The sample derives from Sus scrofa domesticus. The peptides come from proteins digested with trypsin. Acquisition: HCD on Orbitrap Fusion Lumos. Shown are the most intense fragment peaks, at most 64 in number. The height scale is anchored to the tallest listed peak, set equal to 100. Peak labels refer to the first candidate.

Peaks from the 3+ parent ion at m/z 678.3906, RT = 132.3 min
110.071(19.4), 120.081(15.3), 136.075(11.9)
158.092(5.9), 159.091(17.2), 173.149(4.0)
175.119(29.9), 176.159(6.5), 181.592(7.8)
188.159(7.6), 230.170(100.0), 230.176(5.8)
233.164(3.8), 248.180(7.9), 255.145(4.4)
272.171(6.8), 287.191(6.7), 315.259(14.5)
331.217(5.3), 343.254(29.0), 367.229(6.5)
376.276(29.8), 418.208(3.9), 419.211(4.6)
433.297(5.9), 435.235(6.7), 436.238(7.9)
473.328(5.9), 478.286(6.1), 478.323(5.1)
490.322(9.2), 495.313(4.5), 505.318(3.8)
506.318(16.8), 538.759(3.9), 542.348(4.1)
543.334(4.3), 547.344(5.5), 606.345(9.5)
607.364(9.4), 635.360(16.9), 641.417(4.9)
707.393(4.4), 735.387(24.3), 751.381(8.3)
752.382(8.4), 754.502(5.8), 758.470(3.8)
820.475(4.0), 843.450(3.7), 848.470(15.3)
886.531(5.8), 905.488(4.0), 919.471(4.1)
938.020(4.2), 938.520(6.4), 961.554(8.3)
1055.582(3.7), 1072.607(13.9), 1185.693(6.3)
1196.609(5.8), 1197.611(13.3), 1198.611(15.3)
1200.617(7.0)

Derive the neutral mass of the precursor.
2032.150 Da, i.e. (m/z − 1.00728) × 3.

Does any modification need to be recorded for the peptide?
Yes, it carries a TMT 6/10/11-plex tag on the N-terminus and a TMT 6/10/11-plex tag on K10.

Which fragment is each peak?
120.081 is immonium F, 158.092 is y1-NH3, 159.091 is immonium W, 175.119 is y1, 230.170 is intact tag, 255.145 is y2-NH3, 272.171 is y2, 331.217 is b1, 478.286 is b2, 606.345 is b3, 707.393 is a4, 735.387 is b4, 758.470 is y4, 820.475 is a5, 848.470 is b5, 886.531 is y5, 961.554 is b6, 1055.582 is y6-NH3, 1072.607 is y6, 1185.693 is y7

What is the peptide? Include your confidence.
{"[TMT6plex]-TFQELIWQEK[TMT6plex]PR": 0.99}

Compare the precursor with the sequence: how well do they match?
By calculation the m/z is 678.3910, which means an error of -0.6 ppm.

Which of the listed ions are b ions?
b1, b2, b3, b4, b5 and b6.